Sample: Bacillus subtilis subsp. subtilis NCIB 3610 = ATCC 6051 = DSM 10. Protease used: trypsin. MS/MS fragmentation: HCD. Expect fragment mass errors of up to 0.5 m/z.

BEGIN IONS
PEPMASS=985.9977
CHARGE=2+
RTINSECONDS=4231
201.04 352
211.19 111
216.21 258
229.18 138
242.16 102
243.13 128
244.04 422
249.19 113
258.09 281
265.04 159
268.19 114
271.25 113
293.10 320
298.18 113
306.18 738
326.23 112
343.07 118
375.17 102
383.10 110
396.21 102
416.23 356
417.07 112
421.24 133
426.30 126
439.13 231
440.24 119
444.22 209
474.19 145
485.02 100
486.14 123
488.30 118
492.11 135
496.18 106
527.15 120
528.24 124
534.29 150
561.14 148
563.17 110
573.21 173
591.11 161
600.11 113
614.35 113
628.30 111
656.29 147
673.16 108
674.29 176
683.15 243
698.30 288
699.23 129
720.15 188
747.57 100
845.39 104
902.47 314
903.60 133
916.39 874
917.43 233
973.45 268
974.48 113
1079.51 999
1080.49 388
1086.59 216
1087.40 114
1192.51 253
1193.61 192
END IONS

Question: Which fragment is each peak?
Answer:
ion	m/z
y2 +MR	306.18
y3 +D	421.24
y4 +L	534.29
y5 +W	720.15
y7 +PV	916.39
y8 +Y	1079.51
y9 +I	1192.51
b2 +TV	201.04
b3 +G	258.09
b4 +W	444.22
b5 +F	591.11
b5-H2O	573.21
b6-H2O	674.29
a4	416.23
a5	563.17
y7 13C	917.43
y8 13C	1080.49
y9 13C	1193.61

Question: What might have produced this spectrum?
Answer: {"TVGWFTSIYPVWLDMR": 0.99}

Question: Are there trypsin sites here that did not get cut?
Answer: No site was missed.

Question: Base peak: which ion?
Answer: The peak at m/z 1079.51 belongs to y8, i.e. the last 8 residues (YPVWLDMR), charge 1+.

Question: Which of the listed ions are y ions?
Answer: y2, y3, y4, y5, y7, y8 and y9.